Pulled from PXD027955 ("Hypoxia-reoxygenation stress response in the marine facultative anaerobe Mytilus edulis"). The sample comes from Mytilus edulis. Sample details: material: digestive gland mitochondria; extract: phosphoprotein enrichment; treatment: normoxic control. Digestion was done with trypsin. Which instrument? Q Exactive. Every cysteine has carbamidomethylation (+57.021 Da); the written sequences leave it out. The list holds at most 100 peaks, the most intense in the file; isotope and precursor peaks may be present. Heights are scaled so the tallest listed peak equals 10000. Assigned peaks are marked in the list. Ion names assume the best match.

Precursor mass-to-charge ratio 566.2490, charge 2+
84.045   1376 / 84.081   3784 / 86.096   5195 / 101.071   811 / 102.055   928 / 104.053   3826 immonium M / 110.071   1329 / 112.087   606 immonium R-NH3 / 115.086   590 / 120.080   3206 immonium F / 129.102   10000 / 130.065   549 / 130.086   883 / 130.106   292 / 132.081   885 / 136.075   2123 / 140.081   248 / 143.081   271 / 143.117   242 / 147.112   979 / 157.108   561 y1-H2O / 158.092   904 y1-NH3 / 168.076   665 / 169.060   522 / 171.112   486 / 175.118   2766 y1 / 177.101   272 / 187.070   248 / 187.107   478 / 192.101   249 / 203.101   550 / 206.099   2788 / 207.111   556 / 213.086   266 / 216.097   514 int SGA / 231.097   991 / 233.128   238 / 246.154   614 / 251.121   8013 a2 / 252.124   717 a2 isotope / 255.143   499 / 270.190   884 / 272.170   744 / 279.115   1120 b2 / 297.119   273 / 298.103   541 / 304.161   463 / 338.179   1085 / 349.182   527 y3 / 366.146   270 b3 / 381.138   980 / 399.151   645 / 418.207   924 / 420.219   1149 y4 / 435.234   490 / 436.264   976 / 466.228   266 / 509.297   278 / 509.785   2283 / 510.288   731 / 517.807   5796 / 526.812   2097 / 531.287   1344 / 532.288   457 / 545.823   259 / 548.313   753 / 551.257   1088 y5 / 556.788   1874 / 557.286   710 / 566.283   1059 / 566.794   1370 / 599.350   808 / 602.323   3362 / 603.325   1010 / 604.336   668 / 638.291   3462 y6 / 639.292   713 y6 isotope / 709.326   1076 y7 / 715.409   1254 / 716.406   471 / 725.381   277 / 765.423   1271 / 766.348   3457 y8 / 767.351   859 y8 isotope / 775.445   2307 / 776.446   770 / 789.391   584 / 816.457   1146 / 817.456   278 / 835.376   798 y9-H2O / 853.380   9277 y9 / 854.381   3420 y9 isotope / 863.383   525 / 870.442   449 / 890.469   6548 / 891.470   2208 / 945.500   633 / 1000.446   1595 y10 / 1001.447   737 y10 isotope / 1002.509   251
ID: MFSGASMASSR, 0.99
Formula: C45H74N14O16S2
Precursor error: -1.3 ppm
Intensity explained: 36%
Protein: Protein HID1,Mitochondrial dicarboxylate carrier,Mitochondrial dicarboxylate transporter (MEDL_43904, A0A8S3TBQ1)
Protein's organism: Mytilus edulis
Neutral mass: 1130.483 Da